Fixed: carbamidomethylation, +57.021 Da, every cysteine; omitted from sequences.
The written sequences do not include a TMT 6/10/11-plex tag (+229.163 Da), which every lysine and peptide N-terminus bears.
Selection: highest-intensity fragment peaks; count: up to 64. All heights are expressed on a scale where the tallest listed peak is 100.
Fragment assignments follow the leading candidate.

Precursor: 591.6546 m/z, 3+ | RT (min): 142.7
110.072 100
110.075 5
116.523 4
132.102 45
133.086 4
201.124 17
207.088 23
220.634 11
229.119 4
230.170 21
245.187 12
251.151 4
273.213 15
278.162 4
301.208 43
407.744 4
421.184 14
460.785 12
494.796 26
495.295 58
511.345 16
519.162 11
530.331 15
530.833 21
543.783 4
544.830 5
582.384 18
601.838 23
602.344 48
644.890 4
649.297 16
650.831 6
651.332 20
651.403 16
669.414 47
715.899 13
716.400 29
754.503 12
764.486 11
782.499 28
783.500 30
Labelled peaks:
m/z 132.102: y1+ +L
m/z 245.187: y2+ +L
m/z 301.208: b1+ +A
m/z 511.345: b3+ +PI
m/z 582.384: b4+ +A
m/z 669.414: b5+ +S
m/z 782.499: b6+ +I
m/z 543.783: b8++ +HS(+79.97)
m/z 650.831: b10++ +VD
m/z 651.403: b5-H2O+
m/z 764.486: b6-H2O+
m/z 494.796: b8-H3PO4++
m/z 601.838: b10-H3PO4++
m/z 715.899: b12-H3PO4++
m/z 273.213: a1+
m/z 754.503: a6+
m/z 201.124: SI internal
m/z 229.119: DL internal
m/z 251.151: IH internal
m/z 519.162: HS(+79.97)VD internal
m/z 110.072: Imm-H
m/z 230.170: cleaved tag
Best hit: APIASIHS(+79.97)VDLDLL
Confidence in the match: secure
Modifications: phosphorylation on S8 | Formula: C74[13C]4H131N17[15N]O26P | Matched intensity: 60% | Bonds covered: 9 of 13 | Order taken from the database: P2-I3, H7-S8, V9-D10, L11-D12

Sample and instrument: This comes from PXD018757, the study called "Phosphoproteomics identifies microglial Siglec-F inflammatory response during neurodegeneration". Sampled organism(s): Mus musculus. Experimental condition: method: TMT labelled, phosphopeptide enrichment, LC-MS/MS. Peptides were generated by digestion with trypsin. Note that fragmentation was by HCD.